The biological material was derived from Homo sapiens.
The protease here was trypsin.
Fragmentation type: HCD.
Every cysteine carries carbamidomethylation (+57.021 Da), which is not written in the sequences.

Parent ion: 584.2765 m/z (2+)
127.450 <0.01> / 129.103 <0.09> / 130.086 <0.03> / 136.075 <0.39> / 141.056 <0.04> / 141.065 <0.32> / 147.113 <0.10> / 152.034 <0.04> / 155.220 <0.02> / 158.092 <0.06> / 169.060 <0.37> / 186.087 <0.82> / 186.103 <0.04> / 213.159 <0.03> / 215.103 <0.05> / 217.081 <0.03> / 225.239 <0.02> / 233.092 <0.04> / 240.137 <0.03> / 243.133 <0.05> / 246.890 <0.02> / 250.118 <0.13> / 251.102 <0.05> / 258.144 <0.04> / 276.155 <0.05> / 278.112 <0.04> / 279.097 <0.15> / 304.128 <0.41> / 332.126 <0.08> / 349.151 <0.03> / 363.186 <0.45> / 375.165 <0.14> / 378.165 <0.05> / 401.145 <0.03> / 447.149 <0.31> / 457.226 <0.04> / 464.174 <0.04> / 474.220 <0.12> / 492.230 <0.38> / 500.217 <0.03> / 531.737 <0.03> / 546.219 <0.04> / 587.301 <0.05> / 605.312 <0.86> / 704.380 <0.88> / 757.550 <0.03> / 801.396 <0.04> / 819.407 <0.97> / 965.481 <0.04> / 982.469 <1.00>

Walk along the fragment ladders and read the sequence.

From precursor m/z 584.2765 and charge 2+, the neutral mass comes to 1166.538 Da.

The y ions, taken from the C-terminus, build up from water plus a proton (19.018):
y1 147.113: +128.095 = K
y2 276.155: +129.042 = possibly E
y3 363.186: +87.031 = S
y4 492.230: +129.044 = E
y5 605.312: +113.082 = L/I
y6 704.380: +99.068 = V
y7 819.407: +115.027 = D
y8 982.469: +163.062 = Y
From the final y ion to the full peptide (MH+): 185.08 = tentatively A + N, or G + Q, order unknown

We read the b series from the N-terminus, starting from a proton (1.007):
b2 186.087: +185.080 = tentatively A + N, or G + Q, order unknown
b3 349.151: +163.064 = Y
b4 464.174: +115.023 = D

Partial sequence: [185.080]YDVLES[129.042]K. Any L could be I.

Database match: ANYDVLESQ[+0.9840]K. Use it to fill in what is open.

- AN: calculated 185.080, observed 185.080
- Q[+0.9840]: calculated 129.043, observed 129.042
Total: 1166.546 Da calculated, 1166.538 Da from the precursor.

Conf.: 99%
Peak labels: 147.113: y1, 276.155: y2, 363.186: y3, 492.230: y4, 605.312: y5, 704.380: y6, 819.407: y7, 982.469: y8, 186.087: b2, 349.151: b3, 464.174: b4, 129.103: y1-H2O, 130.086: y1-NH3, 258.144: y2-H2O, 474.220: y4-H2O, 587.301: y5-H2O, 801.396: y7-H2O, 169.060: b2-NH3, 332.126: b3-NH3, 447.149: b4-NH3, 546.219: b5-NH3, 158.092: a2, 213.159: internal-VL, 215.103: internal-DV, 217.081: internal-ES, 243.133: internal-LE, 250.118: internal-NY-CO, 251.102: internal-YD-CO, 278.112: internal-NY, 279.097: internal-YD, 378.165: internal-YDV, 457.226: internal-DVLE, 136.075: Y immonium